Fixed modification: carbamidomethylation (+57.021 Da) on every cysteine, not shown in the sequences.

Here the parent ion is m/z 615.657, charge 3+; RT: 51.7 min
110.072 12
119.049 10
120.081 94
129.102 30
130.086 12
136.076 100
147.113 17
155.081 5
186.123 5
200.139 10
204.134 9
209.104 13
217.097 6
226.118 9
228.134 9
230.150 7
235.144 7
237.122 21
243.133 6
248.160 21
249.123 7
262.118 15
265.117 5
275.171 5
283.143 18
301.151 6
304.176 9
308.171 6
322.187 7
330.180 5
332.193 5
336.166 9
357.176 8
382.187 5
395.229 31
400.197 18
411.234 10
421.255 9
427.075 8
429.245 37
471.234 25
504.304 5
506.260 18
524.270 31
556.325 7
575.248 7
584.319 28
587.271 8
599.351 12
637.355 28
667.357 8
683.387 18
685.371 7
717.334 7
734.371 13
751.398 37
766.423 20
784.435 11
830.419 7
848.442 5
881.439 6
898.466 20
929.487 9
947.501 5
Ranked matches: {"YVHALVTYFNIEFTK": "very high"}
Modified residues: none; Monoisotopic mass: 1843.9509 Da; Bond coverage: 12 of 14; Source protein: Protein arginine N-methyltransferase 8 (PRMT8, Q9NR22); Protein positions: 303-317; Protein's organism: Homo sapiens; Order not shown by the fragments: Y1-H3
Fragment matches:
- 110.072: imm(H)
- 120.081: imm(F)
- 129.102: y1-H2O
- 130.086: y1-NH3
- 136.076: imm(Y)
- 147.113: y1
- 200.139: internal NI-CO
- 209.104: internal HA
- 228.134: internal NI
- 230.150: y2-H2O
- 235.144: a2
- 237.122: internal TY-CO
- 243.133: internal IE
- 248.160: y2
- 249.123: internal FT
- 262.118: internal FN
- 265.117: internal TY
- 308.171: internal VHA
- 322.187: internal HAL
- 357.176: internal NIE
- 382.187: b3-H2O
- 395.229: y3
- 400.197: b3
- 421.255: internal VHAL
- 471.234: b4
- 506.260: y4-H2O
- 524.270: y4
- 556.325: a5
- 584.319: b5
- 637.355: y5
- 683.387: b6
- 734.371: y6-NH3
- 751.398: y6
- 766.423: b7-H2O
- 784.435: b7
- 881.439: y7-NH3
- 898.466: y7
- 929.487: b8-H2O
- 947.501: b8

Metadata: Source organism: Homo sapiens. Fragmentation: HCD.